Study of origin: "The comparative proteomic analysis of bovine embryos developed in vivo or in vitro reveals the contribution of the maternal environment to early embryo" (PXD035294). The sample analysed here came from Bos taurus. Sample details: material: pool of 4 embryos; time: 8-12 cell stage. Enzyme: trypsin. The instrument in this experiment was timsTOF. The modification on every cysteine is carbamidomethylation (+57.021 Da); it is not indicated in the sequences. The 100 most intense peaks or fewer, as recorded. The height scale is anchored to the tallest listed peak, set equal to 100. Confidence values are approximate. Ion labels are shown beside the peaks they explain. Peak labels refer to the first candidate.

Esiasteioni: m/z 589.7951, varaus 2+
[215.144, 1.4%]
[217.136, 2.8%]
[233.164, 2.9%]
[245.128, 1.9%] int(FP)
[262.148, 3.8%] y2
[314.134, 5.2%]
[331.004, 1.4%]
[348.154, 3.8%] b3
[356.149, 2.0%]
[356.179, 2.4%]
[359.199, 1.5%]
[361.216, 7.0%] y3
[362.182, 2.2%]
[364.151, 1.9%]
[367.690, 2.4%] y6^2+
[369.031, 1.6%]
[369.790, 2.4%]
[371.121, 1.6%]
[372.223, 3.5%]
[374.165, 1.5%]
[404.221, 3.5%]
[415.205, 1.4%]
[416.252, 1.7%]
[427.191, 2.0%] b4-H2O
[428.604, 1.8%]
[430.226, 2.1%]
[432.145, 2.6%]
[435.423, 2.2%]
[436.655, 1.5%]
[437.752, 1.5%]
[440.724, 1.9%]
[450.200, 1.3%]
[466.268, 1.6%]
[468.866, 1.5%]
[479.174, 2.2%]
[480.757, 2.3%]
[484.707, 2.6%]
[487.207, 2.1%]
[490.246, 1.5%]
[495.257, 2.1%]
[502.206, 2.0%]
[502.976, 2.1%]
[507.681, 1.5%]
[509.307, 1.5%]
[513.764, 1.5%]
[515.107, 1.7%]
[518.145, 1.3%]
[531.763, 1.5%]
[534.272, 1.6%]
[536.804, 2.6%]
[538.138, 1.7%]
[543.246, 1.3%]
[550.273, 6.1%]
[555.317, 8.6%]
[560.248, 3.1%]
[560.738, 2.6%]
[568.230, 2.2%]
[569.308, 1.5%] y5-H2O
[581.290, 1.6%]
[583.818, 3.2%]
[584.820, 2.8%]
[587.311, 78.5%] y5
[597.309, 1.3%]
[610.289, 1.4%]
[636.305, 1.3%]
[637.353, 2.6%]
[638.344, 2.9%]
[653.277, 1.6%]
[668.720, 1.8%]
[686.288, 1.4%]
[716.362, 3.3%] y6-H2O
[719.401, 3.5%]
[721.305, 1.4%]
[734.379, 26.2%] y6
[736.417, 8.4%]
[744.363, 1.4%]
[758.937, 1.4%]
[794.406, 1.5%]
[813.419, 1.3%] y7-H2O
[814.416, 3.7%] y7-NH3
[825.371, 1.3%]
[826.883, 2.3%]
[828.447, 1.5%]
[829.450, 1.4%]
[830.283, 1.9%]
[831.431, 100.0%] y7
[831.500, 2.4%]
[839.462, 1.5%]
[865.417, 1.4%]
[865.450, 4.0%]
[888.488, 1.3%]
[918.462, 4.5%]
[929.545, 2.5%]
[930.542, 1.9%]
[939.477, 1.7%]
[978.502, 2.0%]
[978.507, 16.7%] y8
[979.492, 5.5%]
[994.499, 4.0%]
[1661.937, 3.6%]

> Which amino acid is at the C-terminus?
R (arginine).

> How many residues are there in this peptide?
10 residues in total.

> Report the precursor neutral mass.
A neutral mass of 1177.576 Da follows from (m/z − 1.00728) × 2.

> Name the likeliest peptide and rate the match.
EAFPFPEVSR
Reliability: almost certain, 99%

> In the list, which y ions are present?
y2, y3, y5, y6, y7 and y8.

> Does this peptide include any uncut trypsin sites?
No, none.